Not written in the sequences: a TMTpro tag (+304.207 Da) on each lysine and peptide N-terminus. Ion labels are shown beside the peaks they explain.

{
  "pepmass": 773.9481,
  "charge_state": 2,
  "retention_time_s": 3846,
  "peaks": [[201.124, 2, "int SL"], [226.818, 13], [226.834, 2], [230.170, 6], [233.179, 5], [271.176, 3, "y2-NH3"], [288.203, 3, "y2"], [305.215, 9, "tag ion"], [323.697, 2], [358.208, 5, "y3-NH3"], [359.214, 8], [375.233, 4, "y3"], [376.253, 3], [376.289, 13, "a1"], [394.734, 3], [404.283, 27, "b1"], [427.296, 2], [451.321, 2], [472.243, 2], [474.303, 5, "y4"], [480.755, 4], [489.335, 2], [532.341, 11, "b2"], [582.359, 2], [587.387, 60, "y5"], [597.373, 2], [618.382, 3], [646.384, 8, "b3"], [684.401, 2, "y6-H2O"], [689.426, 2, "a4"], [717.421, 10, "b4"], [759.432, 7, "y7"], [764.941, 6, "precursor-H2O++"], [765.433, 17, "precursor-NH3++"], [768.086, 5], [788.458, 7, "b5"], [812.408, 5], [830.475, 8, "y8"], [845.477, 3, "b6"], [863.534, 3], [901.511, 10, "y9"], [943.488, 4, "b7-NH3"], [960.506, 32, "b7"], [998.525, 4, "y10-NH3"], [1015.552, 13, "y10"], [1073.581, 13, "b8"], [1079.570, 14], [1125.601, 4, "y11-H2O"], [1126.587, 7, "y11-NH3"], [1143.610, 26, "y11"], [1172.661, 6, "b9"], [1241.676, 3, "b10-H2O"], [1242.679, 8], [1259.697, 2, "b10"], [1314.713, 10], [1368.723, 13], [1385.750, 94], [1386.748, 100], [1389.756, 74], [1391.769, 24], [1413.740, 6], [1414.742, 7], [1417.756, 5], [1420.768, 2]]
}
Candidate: VQNAAGDIVSLR (confidence 0.99)
Modified residues: only the fixed ones
Chemical formula: C60[13C]7H116N18[15N]2O21
Precursor mass error: +1.1 ppm
Bond coverage: 10 of 11
Residues whose order the peaks leave open: L11-R12

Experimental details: The proteins were cleaved with trypsin. Instrument of acquisition: Orbitrap Fusion Lumos.